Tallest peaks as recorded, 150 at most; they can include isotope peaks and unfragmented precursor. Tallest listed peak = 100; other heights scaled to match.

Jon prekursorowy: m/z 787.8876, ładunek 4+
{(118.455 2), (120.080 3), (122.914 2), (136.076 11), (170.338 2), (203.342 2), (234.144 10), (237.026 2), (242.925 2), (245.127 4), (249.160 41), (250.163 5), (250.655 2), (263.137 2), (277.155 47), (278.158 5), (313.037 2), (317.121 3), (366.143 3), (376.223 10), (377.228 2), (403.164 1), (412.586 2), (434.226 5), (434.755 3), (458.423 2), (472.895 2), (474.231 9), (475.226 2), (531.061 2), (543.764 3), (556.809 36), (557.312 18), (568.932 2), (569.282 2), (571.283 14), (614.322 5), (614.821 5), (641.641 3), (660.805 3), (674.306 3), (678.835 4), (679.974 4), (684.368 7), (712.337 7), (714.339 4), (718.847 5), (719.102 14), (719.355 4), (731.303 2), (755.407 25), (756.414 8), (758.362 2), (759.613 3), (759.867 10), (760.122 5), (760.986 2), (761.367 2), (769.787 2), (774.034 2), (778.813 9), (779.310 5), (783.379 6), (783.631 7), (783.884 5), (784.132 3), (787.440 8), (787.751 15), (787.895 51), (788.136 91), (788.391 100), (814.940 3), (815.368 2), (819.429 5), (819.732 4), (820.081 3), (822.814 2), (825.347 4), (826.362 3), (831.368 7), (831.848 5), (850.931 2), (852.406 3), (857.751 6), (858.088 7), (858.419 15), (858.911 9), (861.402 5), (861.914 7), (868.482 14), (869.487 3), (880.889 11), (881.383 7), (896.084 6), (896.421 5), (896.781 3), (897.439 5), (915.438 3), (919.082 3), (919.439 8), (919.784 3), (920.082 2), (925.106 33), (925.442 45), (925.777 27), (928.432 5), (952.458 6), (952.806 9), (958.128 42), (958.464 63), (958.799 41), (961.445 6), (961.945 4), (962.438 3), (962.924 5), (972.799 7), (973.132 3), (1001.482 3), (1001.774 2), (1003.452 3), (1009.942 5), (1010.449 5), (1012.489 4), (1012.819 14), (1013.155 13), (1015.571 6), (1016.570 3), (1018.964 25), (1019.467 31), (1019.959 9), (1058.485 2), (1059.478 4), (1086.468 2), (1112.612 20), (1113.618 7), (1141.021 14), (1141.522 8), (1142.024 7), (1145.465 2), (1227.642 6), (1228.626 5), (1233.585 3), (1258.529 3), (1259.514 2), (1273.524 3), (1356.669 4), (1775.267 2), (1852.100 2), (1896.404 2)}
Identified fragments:
mz,ion
958.464,y27^3+i
277.155,b2
925.442,y26^3+i
958.128,y27^3
958.799,y27^3+2i
249.160,a2
556.809,y10^2
925.106,y26^3
1019.467,b19^2+i
925.777,y26^3+2i
1018.964,b19^2
755.407,y7
1112.612,y10
557.312,y10^2+i
858.419,y16^2
719.102,y27^4+i
571.283,y5
868.482,y8
1141.021,b21^2
136.076,immonium Y
759.867,y28^4+i
376.223,b3
234.144,y2
1141.522,b21^2+i
756.414,y7+i
684.368,y6
858.088,y24^3+i
1142.024,b21^2+2i
783.631,precursor-NH3^4
1113.618,y10+i
896.084,y25^3
1015.571,y9
857.751,y24^3
783.379,precursor-H2O^4
1227.642,y11
952.458,b18-H2O^2
961.445,b18^2
760.122,y28^4+2i
250.163,a2+i
278.158,b2+i
718.847,y27^4
434.226,y4
614.821,y11^2+i
783.884,precursor-NH3^4+i
896.421,y25^3+i
1228.626,y23^2
1010.449,b19-H2O^2+i
614.322,y11^2
1009.942,b19-H2O^2
861.402,b16^2
719.355,y27^4+2i
245.127,internal PF
678.835,y12^2
961.945,b18^2+i
1356.669,y12
1012.489,y28^3
1233.585,b11
962.438,b18^2+2i
660.805,b12^2
759.613,y28^4
784.132,precursor-NH3^4+2i
1001.482,b28^3
120.080,immonium F
1016.570,y9+i
852.406,b16-H2O^2
869.487,y8+i
543.764,b10^2
434.755,y8^2
263.137,internal YV
377.228,b3+i
475.226,b9^2
1058.485,b20-H2O^2
Candidate: IYVSDDGKAHFSISNSAEDPFIAIHAESK (0.99)
Elemental formula: C140H210N36O47 | Calculated monoisotopic mass: 3147.5149 Da | Matched intensity: 60%

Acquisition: Organism: Homo sapiens. The proteins had been digested by trypsin. The method of fragmentation was HCD.